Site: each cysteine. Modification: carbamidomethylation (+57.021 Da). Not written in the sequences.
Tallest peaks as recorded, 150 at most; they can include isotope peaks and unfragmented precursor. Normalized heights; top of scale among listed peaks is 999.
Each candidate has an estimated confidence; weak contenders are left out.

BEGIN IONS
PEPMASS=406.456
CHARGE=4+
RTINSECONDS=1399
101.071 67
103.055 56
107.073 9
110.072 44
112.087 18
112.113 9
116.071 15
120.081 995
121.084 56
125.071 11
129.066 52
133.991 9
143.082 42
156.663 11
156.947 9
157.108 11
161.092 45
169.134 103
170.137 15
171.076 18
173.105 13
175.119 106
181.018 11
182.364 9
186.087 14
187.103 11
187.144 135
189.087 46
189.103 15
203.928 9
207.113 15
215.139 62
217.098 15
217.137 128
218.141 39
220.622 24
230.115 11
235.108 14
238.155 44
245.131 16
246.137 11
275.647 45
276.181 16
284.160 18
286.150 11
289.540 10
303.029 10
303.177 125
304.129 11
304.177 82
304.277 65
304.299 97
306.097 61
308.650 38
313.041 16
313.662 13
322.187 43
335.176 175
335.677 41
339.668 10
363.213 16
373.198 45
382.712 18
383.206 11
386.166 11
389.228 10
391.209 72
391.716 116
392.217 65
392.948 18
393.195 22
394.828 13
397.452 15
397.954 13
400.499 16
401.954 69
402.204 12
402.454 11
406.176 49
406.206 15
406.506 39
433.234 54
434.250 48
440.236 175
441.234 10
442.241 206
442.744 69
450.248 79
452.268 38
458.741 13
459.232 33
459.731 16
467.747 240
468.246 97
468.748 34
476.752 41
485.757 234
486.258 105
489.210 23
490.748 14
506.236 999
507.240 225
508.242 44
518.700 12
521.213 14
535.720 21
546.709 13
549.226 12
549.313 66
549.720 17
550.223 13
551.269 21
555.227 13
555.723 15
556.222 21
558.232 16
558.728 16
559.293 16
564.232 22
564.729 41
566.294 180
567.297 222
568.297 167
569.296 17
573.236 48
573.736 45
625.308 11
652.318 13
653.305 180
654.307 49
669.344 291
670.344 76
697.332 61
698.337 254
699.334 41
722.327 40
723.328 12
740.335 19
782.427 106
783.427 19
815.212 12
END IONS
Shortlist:
* RFSDFSTLTQHQR, probability 99%
Mods: none
Protein: Zinc finger protein 697 (ZNF697, Q5TEC3)
Protein positions: 473-485
Stretches of unproven order: R1-F2, T9-Q10
Peak identities:
101.071: immonium Q
110.072: immonium H
112.087: immonium R-NH3
120.081: immonium F
121.084: immonium F 13C
157.108: y(1)-H2O
161.092: internal-ST-CO
171.076: internal-ST-H2O
175.119: y(1)
187.103: b(3)-H2O++
187.144: internal-TL-CO
189.087: internal-ST
207.113: internal-FS-CO
215.139: internal-TL
217.098: internal-FS-H2O
220.622: y(3)++
230.115: internal-TQ
235.108: internal-FS
276.181: a(2)
286.150: y(2)-NH3
303.177: y(2)
304.177: b(2)
335.176: y(5)++
335.677: y(5)++ 13C
363.213: a(3)
373.198: y(9)+++
382.712: y(6)-H2O++
383.206: y(6)-NH3++
391.209: b(3)
391.716: y(6)++
392.217: y(6)++ 13C
401.954: parent-H2O++++
402.204: parent-NH3++++
402.454: parent-NH3++++ 13C
433.234: y(7)-H2O++
440.236: y(3)
442.241: y(7)++
442.744: y(7)++ 13C
476.752: y(8)-H2O++
485.757: y(8)++
486.258: y(8)++ 13C
489.210: b(4)-NH3
506.236: b(4)
507.240: b(4) 13C
508.242: b(4) 13C2
551.269: y(4)-NH3
559.293: y(9)++
625.308: a(5)
652.318: y(5)-NH3
653.305: b(5)
654.307: b(5) 13C
669.344: y(5)
670.344: y(5) 13C
722.327: b(6)-H2O
723.328: b(6)-H2O 13C
740.335: b(6)
782.427: y(6)
783.427: y(6) 13C

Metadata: organism=Homo sapiens. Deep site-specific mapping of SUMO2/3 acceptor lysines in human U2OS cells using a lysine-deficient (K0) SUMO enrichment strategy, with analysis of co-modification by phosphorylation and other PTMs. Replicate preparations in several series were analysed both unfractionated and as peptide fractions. Protein digestion was performed with trypsin. Dissociation method: HCD.